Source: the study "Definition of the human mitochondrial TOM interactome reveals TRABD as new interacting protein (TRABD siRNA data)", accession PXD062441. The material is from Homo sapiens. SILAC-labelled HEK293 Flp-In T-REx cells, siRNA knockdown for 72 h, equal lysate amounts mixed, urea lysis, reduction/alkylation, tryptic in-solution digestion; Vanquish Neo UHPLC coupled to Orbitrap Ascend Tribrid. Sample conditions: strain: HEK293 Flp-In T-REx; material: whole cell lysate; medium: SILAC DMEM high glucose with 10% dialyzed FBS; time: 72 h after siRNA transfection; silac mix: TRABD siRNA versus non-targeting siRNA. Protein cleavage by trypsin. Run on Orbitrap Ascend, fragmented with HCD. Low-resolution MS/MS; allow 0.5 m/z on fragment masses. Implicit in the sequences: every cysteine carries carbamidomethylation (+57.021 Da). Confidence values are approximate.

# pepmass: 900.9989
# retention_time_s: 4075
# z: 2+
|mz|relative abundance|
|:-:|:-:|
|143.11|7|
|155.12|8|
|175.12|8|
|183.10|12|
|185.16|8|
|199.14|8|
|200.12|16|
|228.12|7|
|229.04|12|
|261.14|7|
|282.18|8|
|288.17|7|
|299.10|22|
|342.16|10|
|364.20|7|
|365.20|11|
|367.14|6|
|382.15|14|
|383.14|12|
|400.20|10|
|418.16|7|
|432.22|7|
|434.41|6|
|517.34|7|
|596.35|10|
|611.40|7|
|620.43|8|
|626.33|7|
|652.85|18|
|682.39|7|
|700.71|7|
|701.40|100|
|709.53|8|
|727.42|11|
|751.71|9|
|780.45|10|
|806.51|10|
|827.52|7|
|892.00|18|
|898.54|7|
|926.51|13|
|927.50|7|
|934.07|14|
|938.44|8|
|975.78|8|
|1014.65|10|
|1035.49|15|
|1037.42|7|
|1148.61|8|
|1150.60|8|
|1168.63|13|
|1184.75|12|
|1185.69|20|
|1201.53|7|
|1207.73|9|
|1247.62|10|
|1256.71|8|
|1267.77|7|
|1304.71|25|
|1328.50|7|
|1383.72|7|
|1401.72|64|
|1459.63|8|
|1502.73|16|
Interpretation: QAVTPPGLQEAINDLVK[+8.0142]
Match probability: 99%
Modifications: a heavy SILAC label on K17; Formula: C73[13C]6H133N19[15N]2O26; Explained intensity: 52%; Cleavages seen: 12 of 16; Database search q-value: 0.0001; Organism: Homo sapiens; Precursor neutral mass: 1799.983 Da; Stretches of unproven order: Q1-A2, Q9-E10, N13-D14, L15-V16
Fragment matches:
y1+	155.12
y3+	367.14
y5+	596.35
y6+	709.53
y7+	780.45
y9+	1037.42
y10+	1150.60
y11+	1207.73
y12+	1304.71
y12++	652.85
y13+	1401.72
y13++	701.40
y14+	1502.73
y14++	751.71
b2+	200.12
b3+	299.10
b4+	400.20
y13-H2O+	1383.72
b2-NH3+	183.10
b3-NH3+	282.18
b4-H2O+	382.15
precursor-H2O++	892.00